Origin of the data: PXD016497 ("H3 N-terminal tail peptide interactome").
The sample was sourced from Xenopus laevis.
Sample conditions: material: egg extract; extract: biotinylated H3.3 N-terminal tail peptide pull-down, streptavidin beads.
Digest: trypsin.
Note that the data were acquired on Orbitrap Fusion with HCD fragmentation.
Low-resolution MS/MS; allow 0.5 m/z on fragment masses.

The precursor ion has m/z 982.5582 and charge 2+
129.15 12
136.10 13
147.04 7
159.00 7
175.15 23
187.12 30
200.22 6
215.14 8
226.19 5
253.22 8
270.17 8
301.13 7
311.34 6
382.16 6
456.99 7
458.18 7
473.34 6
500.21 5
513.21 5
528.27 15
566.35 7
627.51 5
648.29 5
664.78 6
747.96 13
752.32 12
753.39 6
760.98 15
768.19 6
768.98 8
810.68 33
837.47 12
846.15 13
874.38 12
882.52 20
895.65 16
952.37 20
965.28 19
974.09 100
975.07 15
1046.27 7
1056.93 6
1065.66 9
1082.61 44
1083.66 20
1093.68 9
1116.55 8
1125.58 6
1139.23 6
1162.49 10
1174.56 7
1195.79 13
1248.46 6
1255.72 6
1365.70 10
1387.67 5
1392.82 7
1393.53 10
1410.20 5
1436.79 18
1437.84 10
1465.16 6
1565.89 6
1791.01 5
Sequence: LREEQLLPIYHQVAVR
Certainty: 99%
Competing matches: none close
Theoretical neutral mass: 1963.1003 Da
Matched intensity: 42%
Bond coverage: 11 of 15
Taxon: Xenopus laevis
Measured neutral mass: 1963.102 Da
Residues the ladder does not order: L1-R2, Q5-L6, P8-Y10
Labelled peaks: 175.15 -> y1+, 1082.61 -> y9+, 1195.79 -> y10+, 1436.79 -> y12+, 1565.89 -> y13+, 270.17 -> b2+, 528.27 -> b4+, 882.52 -> b7+, 1255.72 -> b10+, 1392.82 -> b11+, 760.98 -> b12++, 810.68 -> b13++, 846.15 -> b14++, 895.65 -> b15++, 1065.66 -> y9-NH3+, 253.22 -> b2-NH3+, 382.16 -> b3-NH3+, 752.32 -> b6-NH3+, 500.21 -> a4+, 136.10 -> imm Y, 753.39 -> b6-NH3+ isotope, 1083.66 -> y9+ isotope, 1437.84 -> y12+ isotope